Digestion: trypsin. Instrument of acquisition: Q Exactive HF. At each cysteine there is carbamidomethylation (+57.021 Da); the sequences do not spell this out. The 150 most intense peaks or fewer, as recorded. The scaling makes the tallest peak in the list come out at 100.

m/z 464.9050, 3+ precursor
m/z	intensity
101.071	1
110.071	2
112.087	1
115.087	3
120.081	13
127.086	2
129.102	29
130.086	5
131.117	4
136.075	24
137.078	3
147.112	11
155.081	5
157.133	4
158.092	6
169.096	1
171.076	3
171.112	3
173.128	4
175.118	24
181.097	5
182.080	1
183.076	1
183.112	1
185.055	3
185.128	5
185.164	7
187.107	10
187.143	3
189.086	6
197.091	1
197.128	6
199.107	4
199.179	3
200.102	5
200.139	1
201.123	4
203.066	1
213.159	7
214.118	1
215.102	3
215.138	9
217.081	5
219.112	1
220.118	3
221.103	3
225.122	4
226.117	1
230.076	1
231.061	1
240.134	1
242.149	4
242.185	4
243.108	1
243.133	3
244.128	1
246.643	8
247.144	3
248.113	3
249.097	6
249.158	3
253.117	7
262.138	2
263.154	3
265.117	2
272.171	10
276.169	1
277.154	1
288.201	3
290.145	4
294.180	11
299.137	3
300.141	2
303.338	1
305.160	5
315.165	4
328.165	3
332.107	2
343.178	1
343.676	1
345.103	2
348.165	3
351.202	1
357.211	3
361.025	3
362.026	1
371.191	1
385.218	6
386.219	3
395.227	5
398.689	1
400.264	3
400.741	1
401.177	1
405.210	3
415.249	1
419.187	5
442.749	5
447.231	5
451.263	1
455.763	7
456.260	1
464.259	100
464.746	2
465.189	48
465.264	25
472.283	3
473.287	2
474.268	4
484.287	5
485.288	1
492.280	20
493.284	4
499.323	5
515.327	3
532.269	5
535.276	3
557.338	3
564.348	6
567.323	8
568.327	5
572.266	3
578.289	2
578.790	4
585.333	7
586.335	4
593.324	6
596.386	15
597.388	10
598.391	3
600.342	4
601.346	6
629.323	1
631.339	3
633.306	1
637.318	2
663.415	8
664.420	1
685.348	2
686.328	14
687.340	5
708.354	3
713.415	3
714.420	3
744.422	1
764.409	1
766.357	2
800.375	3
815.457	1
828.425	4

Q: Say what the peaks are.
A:
147.112 → y1 +K
294.180 → y2 +F
395.227 → y3 +T
492.280 → y4 +P
246.643 → y4^2+
593.324 → y5 +T
708.354 → y6 +D
242.185 → b2 +LK
357.211 → b3 +D
685.348 → b6 +VND
343.178 → b6^2+
800.375 → b7 +D
129.102 → y1-H2O
130.086 → y1-NH3
276.169 → y2-H2O
277.154 → y2-NH3
474.268 → y4-H2O
120.081 → Imm-F
247.144 → y4^2+ iso1
493.284 → y4 iso1

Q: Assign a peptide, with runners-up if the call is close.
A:
* LKDVNDDTPTFK (0.99)

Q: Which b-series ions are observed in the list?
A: b2, b3, b6 and b7.

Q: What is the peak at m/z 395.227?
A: m/z: 395.227 | Ion: y3 | Description: the last 3 residues (TFK), charge 1+